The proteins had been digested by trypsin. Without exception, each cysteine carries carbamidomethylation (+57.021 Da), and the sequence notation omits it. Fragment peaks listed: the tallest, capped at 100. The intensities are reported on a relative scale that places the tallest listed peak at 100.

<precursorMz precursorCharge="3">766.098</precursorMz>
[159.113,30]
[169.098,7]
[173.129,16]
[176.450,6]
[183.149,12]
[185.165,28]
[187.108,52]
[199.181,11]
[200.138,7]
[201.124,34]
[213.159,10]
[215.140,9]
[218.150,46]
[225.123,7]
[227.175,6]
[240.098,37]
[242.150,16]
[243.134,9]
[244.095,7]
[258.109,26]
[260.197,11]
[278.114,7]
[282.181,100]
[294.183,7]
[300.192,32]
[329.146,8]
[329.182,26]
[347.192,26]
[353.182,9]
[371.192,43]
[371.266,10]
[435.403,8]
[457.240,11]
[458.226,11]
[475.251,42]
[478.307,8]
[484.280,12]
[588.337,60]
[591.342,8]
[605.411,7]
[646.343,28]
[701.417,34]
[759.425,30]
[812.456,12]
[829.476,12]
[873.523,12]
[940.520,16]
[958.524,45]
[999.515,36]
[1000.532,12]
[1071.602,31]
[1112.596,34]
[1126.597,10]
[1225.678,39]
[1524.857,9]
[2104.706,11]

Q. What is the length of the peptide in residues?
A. 20 residues long.

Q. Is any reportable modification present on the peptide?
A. No modification to report.

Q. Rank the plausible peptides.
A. VSLVADERELLLEQILQEAK (0.99)

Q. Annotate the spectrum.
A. 282.181 b3-H2O | 588.337 y5 | 187.108 b2 | 218.150 y2 | 958.524 y8 | 371.192 int LEQ | 475.251 y4 | 1225.678 b11 | 240.098 int EQ-H2O | 999.515 b9 | 1112.596 b10 | 701.417 y6 | 201.124 y2-NH3 | 300.192 b3 | 1071.602 y9 | 159.113 a2 | 185.165 int LV-CO | 258.109 int EQ | 329.182 y3-H2O | 347.192 y3 | 940.520 y8-H2O | 242.150 int QI | 812.456 y7-NH3 | 829.476 y7 | 484.280 int LLEQ | 1000.532 b9 13C | 199.181 int LL-CO | 457.240 y4-H2O | 458.226 y4-NH3 | 213.159 int LV | 243.134 int EL | 215.140 int EL-CO | 353.182 int LEQ-H2O | 329.146 int QEA | 225.123 int EL-H2O | 200.138 y2-H2O | 169.098 b2-H2O | 227.175 int LL

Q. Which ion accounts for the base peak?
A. That's b3-H2O at m/z 282.181, in other words the first 3 residues (VSL), charge 1+ after loss of water.

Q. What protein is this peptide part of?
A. DNA 3'-5' helicase (F7218_02680, A0A7K1NZC2, Helicobacter pylori), residues 469 to 488 (other genes whose proteins hold it: 3).

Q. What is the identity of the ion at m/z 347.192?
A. The ion at m/z 347.192 is y3, corresponding to the last 3 residues (EAK), charge 1+.